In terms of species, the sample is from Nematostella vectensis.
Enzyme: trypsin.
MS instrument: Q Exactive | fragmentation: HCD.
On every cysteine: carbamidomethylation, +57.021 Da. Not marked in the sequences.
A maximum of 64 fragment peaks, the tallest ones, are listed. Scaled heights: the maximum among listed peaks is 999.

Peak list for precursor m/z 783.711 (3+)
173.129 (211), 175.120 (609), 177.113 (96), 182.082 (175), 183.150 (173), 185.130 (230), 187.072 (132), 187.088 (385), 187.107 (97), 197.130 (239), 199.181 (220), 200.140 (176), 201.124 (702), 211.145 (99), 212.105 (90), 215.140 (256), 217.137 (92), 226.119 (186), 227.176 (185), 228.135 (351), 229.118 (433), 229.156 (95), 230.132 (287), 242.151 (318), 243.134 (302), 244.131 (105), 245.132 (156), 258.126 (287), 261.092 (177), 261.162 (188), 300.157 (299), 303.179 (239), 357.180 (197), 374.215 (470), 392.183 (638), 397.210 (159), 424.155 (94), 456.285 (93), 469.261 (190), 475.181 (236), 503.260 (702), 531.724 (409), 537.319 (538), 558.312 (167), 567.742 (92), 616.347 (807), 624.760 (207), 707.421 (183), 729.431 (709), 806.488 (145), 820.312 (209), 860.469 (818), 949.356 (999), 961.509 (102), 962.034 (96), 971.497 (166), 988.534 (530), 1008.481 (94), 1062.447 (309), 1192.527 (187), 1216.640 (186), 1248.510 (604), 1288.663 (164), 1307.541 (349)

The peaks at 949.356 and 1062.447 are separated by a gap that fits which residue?
The gap is 113.091, which matches leucine or isoleucine (L/I), residue mass 113.084.

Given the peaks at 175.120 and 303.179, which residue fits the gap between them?
The peaks are 128.059 apart, matching glutamine (Q) with residue mass 128.059.

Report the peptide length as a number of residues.
20 residues in total.

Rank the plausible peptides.
HYTDSSEEIADLQMILEAQR
Est. probability: 0.99

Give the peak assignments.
{"949.356": "b8", "860.469": "y7", "616.347": "y5", "729.431": "y6", "201.124": "int DL-CO", "503.260": "y4", "175.120": "y1", "1248.510": "b11", "988.534": "y8", "374.215": "y3", "229.118": "int DL", "531.724": "b9++", "242.151": "int LQ", "1062.447": "b9", "243.134": "int EI", "300.157": "int IAD", "215.140": "int EI-CO", "303.179": "y2", "475.181": "b8++", "185.130": "int IA", "199.181": "int IL-CO", "820.312": "b7", "624.760": "b11++", "357.180": "int DLQ", "1216.640": "y10", "227.176": "int IL", "971.497": "y8-NH3", "245.132": "int MI", "187.072": "int AD", "217.137": "int MI-CO"}

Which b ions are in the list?
b7, b8, b9 and b11.

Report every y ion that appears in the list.
y1, y2, y3, y4, y5, y6, y7, y8 and y10.

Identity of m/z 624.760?
The signal at m/z 624.760 is annotated b11++: the first 11 residues (HYTDSSEEIAD), charge 2+.